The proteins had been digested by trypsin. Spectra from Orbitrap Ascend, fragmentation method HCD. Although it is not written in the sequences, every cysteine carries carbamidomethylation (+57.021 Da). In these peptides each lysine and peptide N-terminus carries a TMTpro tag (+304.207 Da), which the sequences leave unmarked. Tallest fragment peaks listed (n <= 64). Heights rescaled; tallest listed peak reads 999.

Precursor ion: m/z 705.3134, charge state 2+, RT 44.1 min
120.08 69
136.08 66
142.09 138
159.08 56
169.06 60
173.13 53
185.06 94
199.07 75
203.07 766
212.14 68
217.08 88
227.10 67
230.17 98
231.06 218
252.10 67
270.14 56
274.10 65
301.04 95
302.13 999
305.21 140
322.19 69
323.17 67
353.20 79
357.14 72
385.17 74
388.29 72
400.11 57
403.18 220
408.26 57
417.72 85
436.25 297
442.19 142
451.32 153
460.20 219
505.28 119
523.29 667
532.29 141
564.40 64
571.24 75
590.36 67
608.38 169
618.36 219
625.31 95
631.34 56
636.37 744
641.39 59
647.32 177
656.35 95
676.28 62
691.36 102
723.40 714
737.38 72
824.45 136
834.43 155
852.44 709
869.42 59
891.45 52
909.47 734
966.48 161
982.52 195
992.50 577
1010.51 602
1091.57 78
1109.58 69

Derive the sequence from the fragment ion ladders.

Precursor m/z 705.3134, charge 2+, neutral mass 1408.612 Da.

From the N-terminus, the b series, with one proton (1.007) as its origin:
b1 436.25: +435.24 = M with the terminal +304.21
b2 523.29: +87.04 = S
b3 636.37: +113.08 = L/I
b4 723.40: +87.03 = S
b5 852.44: +129.04 = E
b6 909.47: +57.03 = G
b7 1010.51: +101.04 = T
b8 1109.58: +99.07 = V
The whole peptide (MH+ - H2O) lies 282.03 above the last b ion, matching unidentified residues

Result: MSLSEGTV[282.03], incomplete where a mass is shown. Each L may be isoleucine.

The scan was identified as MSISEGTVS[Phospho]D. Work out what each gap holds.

The gap of 282.03 is S[Phospho]D, calculated 282.025.
Total: 1408.612 Da calculated, 1408.612 Da from the precursor.

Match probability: 99%
Annotated peaks: 159.08 = int. GT | 199.07 = int. SE-H2O | 203.07 = y(2)-H3PO4 | 217.08 = int. SE | 274.10 = int. SEG | 301.04 = y(2) | 302.13 = y(3)-H3PO4 | 305.21 = tag ion | 400.11 = y(3) | 403.18 = y(4)-H3PO4 | 408.26 = a(1) | 436.25 = b(1) | 460.20 = y(5)-H3PO4 | 505.28 = b(2)-H2O | 523.29 = b(2) | 608.38 = a(3) | 618.36 = b(3)-H2O | 636.37 = b(3) | 676.28 = y(7)-H3PO4 | 723.40 = b(4) | 824.45 = a(5) | 834.43 = b(5)-H2O | 852.44 = b(5) | 891.45 = b(6)-H2O | 909.47 = b(6) | 982.52 = a(7) | 992.50 = b(7)-H2O | 1010.51 = b(7) | 1091.57 = b(8)-H2O | 1109.58 = b(8)